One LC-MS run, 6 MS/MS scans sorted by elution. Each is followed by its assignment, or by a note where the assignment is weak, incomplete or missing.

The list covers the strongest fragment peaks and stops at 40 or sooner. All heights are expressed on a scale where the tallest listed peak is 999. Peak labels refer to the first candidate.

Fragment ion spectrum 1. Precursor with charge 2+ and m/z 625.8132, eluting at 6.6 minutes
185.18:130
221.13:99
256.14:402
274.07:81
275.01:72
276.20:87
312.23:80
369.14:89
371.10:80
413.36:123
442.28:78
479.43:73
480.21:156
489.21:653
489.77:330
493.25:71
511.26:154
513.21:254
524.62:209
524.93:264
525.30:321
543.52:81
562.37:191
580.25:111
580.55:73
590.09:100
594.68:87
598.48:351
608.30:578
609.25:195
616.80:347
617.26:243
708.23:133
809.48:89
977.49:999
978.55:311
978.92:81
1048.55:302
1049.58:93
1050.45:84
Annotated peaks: b2-H2O at 185.18 | b3-H2O at 256.14 | b3 at 274.07 | b4 at 371.10 | b5 at 442.28 | y10++ at 489.21 | y5 at 493.25 | y11++ at 524.93 | y6 at 580.25 | precursor-H2O++ at 616.80 | y7 at 708.23 | y8 at 809.48 | y10 at 977.49 | y10 M+1 at 978.55 | y11 at 1048.55 | y11 M+1 at 1049.58
Interpretation: TTAPATQSSGTTK, probability 99%
Calculated monoisotopic mass: 1249.6150 Da

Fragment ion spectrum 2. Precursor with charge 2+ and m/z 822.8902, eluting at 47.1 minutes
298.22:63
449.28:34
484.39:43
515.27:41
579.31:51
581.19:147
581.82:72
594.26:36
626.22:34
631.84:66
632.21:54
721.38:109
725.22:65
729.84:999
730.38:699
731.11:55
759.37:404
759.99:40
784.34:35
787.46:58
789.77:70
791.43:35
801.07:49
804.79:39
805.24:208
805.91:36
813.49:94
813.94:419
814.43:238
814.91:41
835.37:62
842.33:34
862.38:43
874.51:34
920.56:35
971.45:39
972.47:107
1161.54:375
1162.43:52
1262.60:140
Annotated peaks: b5 at 484.39 | b6 or y9++ at 581.19 | y10++ at 631.84 | y12++ at 729.84 | precursor-H2O++ at 813.94 | y6 at 835.37 | y9 at 1161.54 | y9 M+1 at 1162.43 | y10 at 1262.60
Interpretation: SVPVTPNDHIYC(cam)SR, probability 90%
Calculated monoisotopic mass: 1643.7726 Da

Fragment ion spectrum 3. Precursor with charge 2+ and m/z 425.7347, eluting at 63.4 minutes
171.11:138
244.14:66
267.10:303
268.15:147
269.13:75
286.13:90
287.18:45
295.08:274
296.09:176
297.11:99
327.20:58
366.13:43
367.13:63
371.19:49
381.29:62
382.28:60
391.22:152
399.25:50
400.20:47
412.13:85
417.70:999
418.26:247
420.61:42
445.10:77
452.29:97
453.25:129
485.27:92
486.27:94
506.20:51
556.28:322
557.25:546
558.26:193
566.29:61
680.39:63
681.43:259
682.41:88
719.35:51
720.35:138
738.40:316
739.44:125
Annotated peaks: b2 at 171.11 | b3 at 286.13 | a4 at 371.19 | b4 at 399.25 | precursor-NH3++ at 417.70 | y4 at 452.29 | b6 at 557.25 | b6 M+1 at 558.26 | y6 at 680.39 | y7-H2O at 719.35 | y7-NH3 at 720.35
Interpretation: LGDLASFK, probability 99%
Calculated monoisotopic mass: 849.4596 Da

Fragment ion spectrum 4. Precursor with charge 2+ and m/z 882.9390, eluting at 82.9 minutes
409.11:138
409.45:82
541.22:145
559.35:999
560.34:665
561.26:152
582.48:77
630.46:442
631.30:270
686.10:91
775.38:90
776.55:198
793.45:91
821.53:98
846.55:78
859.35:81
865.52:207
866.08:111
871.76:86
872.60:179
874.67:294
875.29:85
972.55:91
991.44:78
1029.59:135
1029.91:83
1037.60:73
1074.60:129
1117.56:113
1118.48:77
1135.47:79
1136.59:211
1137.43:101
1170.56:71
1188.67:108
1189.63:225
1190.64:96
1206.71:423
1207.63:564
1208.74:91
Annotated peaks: y5 at 559.35 | y6 at 630.46 | b8-H2O at 775.38 | b8 at 793.45 | y9 at 871.76 | y10 at 972.55 | b12-H2O at 1117.56 | b12-H2O M+1 at 1118.48 | b12 at 1135.47 | b13-H2O at 1188.67 | b13 at 1206.71
Interpretation: FGESAEATTGAIAPPAFK, probability 60%

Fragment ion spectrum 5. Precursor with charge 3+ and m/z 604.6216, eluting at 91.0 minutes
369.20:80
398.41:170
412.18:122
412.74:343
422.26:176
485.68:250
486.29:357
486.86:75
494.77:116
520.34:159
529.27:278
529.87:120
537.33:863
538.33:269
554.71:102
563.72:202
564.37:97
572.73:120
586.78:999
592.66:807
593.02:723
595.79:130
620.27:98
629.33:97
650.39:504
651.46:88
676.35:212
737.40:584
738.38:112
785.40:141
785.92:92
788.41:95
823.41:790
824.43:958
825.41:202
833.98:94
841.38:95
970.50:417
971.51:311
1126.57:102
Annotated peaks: y6++ at 369.20 | b7-H2O++ at 412.18 | y7++ at 412.74 | y3 at 422.26 | b4 or y8++ at 486.29 | b8++ at 494.77 | y4-NH3 at 520.34 | b9-H2O++ at 529.27 | y4 at 537.33 | b10-H2O++ at 572.73 | y10++ at 595.79 | b11-H2O++ at 629.33 | y5 at 650.39 | y5 M+1 at 651.46 | b6-H2O at 676.35 | y6 at 737.40 | y6 M+1 at 738.38 | y13++ at 785.40 | b7-H2O at 823.41 | y7 at 824.43 | y7 M+1 at 825.41 | b7 at 841.38 | b8-H2O at 970.50
Interpretation: ELENHAFFSSLDFQK, probability 99%
Calculated monoisotopic mass: 1810.8526 Da

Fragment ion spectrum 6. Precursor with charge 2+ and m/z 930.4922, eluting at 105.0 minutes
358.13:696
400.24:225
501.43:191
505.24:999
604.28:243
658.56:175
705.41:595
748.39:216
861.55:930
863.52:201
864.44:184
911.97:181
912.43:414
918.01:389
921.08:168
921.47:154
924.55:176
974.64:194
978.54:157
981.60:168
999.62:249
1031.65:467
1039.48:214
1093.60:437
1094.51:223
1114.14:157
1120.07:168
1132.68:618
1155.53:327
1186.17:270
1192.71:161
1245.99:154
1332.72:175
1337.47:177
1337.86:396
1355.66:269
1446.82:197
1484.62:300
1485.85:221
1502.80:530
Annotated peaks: y3 at 358.13 | y4 at 505.24 | y5 at 604.28 | y6 at 705.41 | y8 at 861.55 | precursor-H2O++ at 921.47 | y9 at 974.64 | b10-H2O at 981.60 | b10 at 999.62 | y10 at 1031.65 | b11-NH3 at 1039.48 | y11 at 1132.68 | b12 at 1155.53 | y13 at 1332.72 | b14-H2O at 1337.86 | b14 at 1355.66 | y14 at 1446.82 | b15 at 1502.80
Interpretation: GNLENSLTGLGVTVFPNK, probability 99%
Calculated monoisotopic mass: 1858.9789 Da

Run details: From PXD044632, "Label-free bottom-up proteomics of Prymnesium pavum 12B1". Derived from Prymnesium parvum. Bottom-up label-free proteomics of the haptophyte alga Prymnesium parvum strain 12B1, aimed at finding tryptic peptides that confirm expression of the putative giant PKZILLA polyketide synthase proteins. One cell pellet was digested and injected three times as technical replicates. Recorded for this sample: strain: 12B1; material: lyophilized cell pellet; extract: tryptic peptides (urea/SDS lysate). Peptides were produced with trypsin as the protease. Acquisition details: instrument Orbitrap Fusion, fragmentation CID. The fragment scans are low resolution (about ±0.5 m/z).